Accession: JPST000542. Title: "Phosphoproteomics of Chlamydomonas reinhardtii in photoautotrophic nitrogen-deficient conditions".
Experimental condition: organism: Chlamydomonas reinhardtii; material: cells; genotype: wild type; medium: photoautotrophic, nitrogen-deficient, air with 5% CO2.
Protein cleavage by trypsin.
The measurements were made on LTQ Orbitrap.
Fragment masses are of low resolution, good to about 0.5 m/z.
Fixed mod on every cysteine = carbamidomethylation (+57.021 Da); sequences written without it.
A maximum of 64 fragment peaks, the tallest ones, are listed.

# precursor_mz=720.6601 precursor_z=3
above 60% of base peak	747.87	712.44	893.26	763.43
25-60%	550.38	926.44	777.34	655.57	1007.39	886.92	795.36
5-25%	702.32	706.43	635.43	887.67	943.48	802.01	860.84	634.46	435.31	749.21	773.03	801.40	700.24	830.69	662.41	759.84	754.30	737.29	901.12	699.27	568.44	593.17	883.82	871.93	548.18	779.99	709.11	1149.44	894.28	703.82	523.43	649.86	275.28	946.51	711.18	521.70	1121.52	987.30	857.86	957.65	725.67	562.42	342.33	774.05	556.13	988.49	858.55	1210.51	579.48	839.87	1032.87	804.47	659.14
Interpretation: VSS(+79.97)QALAGVPDEYGASLCGAK (about even); alternatively VS(+79.97)SQALAGVPDEYGASLCGAK (about even)
Observed mass: 2158.958 Da
Identified fragments, taking the likeliest candidate: 275.28 -> y_3, 435.31 -> y_4, 635.43 -> y_6, 706.43 -> y_7, 763.43 -> y_8, 926.44 -> y_9, 634.46 -> y_12++, 712.44 -> y_14++, 747.87 -> y_15++, 804.47 -> y_16++, 839.87 -> y_17++, 737.29 -> b_7, 699.27 -> b_13++, 943.48 -> b_18++, 1007.39 -> b_20++, 568.44 -> b_6-H3PO4, 777.34 -> b_8-NH3